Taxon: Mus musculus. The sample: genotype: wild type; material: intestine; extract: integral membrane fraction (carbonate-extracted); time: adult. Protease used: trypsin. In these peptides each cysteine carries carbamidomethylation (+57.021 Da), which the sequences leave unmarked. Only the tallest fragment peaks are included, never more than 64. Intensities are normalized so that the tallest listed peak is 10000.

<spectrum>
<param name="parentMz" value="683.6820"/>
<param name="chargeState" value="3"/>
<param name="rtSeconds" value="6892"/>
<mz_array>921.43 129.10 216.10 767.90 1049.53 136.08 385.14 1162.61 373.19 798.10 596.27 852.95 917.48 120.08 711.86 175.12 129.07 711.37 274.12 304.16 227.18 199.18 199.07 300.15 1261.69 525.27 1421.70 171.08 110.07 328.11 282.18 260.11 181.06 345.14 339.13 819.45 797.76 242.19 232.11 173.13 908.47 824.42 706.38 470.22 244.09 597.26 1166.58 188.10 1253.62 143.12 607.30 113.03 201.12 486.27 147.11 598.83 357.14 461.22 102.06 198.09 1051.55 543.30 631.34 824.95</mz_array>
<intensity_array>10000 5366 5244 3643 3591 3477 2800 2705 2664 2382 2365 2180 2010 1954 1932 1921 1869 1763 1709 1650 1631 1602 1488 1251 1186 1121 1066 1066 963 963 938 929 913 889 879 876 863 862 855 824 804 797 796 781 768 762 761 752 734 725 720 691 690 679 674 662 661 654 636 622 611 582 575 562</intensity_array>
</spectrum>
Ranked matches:
- TNEGILCVIKPLDYEER [very strong, 99%]
Formula: C89H145N23O30S
Explained intensity: 66%
Protein match: Desmocollin-2 (Dsc2, P55292)
Residues: 412-428
Fragment annotation: immonium E (102.06) | immonium Y (136.08) | y1 (175.12) | a2 (188.10) | b2-H2O (198.09) | b2-NH3 (199.07) | int(IL-CO) (199.18) | b2 (216.10) | int(IL) (227.18) | int(CV-CO) (232.11) | int(IK) (242.19) | int(NE) (244.09) | int(CV) (260.11) | int(LC) (274.12) | int(EGI) (300.15) | y2 (304.16) | b3-NH3 (328.11) | b3 (345.14) | int(LCV) (373.19) | b4-NH3 (385.14) | y7^2 (461.22) | int(ILCV) (486.27) | y8^2 (525.27) | y4 (596.27) | y10^2 (631.34) | y12^2 (767.90) | y14^2 (852.95) | y15-H2O^2 (908.47) | y15^2 (917.48) | y7 (921.43) | y8 (1049.53) | y9 (1162.61) | y10 (1261.69) | y11 (1421.70)